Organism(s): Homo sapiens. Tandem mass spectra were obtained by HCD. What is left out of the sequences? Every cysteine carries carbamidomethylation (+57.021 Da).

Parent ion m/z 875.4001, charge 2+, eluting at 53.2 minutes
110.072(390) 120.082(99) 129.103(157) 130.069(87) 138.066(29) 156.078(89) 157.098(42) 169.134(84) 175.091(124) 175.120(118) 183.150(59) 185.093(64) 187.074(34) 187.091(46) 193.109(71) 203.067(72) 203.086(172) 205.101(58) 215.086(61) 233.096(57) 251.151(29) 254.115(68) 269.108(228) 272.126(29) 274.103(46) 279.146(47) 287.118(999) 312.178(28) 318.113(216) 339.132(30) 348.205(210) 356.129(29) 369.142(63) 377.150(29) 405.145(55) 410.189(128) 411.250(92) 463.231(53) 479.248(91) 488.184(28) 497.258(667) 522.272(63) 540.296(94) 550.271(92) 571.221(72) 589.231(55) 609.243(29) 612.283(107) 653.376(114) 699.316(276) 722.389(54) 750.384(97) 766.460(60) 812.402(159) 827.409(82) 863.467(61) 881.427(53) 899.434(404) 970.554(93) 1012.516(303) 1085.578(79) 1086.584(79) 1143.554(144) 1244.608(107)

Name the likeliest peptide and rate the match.
MADSTTMLSISDPIHM
Est. probability: 0.99

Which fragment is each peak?
y2: 287.12
y4: 497.26
y5: 612.28
y6: 699.32
y7: 812.40
y8: 899.43
y9: 1012.52
y10: 1143.55
y11: 1244.61
b2: 203.09
b3: 318.11
b4: 405.15
y2-H2O: 269.11
y4-H2O: 479.25
y8-H2O: 881.43
b5-H2O: 488.18
b6-H2O: 589.23
a2: 175.09
a4: 377.15
int(AD): 187.07
int(DS): 203.07
int(TM-CO): 205.10
int(TM-H2O): 215.09
int(TM): 233.10
int(IH): 251.15
int(ADS): 274.10
int(PIH): 348.21
int(DPIH): 463.23
H immonium: 110.07

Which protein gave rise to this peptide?
Centrosomal protein of 76 kDa (CEP76, Q8TAP6), residues 179 to 194.